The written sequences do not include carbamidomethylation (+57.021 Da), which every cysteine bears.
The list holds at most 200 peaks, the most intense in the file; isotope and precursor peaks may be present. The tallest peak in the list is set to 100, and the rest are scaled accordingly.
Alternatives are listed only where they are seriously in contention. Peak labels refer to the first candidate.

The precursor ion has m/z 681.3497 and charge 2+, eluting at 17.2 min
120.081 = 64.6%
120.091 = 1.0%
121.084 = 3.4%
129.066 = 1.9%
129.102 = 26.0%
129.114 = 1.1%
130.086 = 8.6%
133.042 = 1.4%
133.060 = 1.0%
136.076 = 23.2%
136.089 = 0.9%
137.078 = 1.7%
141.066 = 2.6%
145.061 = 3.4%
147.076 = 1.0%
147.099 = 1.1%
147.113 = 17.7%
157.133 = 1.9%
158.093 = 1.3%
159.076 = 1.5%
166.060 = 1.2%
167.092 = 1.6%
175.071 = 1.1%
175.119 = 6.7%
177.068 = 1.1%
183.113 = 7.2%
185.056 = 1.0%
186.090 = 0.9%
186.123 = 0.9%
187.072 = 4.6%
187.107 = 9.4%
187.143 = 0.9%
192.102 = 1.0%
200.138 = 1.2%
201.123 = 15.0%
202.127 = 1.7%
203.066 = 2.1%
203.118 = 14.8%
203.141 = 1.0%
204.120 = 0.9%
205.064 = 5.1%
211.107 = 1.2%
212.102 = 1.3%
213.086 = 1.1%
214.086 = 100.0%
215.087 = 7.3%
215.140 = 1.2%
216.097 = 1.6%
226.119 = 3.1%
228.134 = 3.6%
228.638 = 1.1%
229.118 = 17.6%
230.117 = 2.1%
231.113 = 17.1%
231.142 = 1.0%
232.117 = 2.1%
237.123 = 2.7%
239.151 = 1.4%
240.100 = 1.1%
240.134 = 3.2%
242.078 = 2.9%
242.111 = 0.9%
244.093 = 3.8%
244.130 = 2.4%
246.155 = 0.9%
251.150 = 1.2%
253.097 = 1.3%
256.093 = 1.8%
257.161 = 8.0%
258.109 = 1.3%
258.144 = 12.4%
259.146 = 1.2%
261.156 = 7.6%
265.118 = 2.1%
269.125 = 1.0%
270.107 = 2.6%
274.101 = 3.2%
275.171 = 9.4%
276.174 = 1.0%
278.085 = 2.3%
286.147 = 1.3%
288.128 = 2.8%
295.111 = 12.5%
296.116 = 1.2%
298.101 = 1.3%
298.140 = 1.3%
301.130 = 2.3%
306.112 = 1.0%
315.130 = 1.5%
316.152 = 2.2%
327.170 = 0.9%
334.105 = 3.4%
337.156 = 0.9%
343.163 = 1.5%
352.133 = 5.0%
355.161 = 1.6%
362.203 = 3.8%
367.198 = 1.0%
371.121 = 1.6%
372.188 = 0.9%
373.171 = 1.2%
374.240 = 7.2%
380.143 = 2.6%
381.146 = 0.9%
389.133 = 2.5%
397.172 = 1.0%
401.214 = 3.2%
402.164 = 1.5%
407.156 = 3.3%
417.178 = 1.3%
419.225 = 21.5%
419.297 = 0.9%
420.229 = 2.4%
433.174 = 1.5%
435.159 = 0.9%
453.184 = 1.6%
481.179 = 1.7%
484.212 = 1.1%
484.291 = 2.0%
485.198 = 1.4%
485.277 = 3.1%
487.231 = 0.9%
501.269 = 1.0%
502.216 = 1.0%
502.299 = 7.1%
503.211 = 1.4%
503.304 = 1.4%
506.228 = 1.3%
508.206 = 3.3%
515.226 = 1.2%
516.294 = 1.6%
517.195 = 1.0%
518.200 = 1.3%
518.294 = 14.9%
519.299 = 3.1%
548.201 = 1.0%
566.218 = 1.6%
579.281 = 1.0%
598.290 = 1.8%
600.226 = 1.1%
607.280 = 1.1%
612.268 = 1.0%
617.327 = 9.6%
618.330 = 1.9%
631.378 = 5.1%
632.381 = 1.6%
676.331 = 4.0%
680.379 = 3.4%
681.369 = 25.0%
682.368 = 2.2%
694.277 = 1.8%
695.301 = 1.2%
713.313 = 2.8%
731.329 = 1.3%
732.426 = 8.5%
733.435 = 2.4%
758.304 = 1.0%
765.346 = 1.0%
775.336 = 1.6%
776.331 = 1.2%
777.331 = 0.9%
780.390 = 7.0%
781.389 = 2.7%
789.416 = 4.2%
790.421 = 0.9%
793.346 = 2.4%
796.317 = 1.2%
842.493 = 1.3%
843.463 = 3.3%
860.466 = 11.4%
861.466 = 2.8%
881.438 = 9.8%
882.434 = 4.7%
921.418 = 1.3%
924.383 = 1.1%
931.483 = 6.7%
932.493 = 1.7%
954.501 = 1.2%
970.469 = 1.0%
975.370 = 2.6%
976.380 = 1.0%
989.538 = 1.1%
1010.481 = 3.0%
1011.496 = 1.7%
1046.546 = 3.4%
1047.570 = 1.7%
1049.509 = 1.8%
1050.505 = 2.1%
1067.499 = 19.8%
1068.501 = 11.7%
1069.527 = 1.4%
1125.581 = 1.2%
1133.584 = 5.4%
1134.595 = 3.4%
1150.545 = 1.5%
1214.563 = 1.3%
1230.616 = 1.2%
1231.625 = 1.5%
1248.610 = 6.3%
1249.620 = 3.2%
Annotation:
- 147.113: y1
- 261.156: y2
- 362.203: y3
- 419.225: y4
- 518.294: y5
- 631.378: y6
- 732.426: y7
- 1046.546: y10
- 1133.584: y11
- 1248.610: y12
- 229.118: b2
- 316.152: b3
- 373.171: b4
- 502.216: b5
- 129.102: y1-H2O
- 130.086: y1-NH3
- 244.130: y2-NH3
- 401.214: y4-H2O
- 501.269: y5-NH3
- 843.463: y8-NH3
- 211.107: b2-H2O
- 298.140: b3-H2O
- 355.161: b4-H2O
- 612.268: b6-H2O
- 713.313: b7-H2O
- 201.123: a2
- 240.134: internal-VGT-H2O
- 256.093: internal-SGE-H2O
- 258.144: internal-VGT
- 274.101: internal-SGE
- 315.130: internal-GEQ
- 372.188: internal-VGTN
- 389.133: internal-DSGE
- 402.164: internal-SGEQ
- 202.127: a2 M+1
- 259.146: internal-VGT M+1
- 420.229: y4 M+1
- 519.299: y5 M+1
- 632.381: y6 M+1
- 733.435: y7 M+1
- 1134.595: y11 M+1
- 1249.620: y12 M+1
Match: IDSGEQTIVGTNK - 99%
Molecular formula: C56H96N16O23; Calculated monoisotopic mass: 1360.6834 Da; Error: +1.0 ppm; Explained intensity: 27%; Order not fixed by the main ion series: none

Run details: Digestion enzyme: trypsin. The measurements used Q Exactive HF as the mass spectrometer and HCD for fragmentation.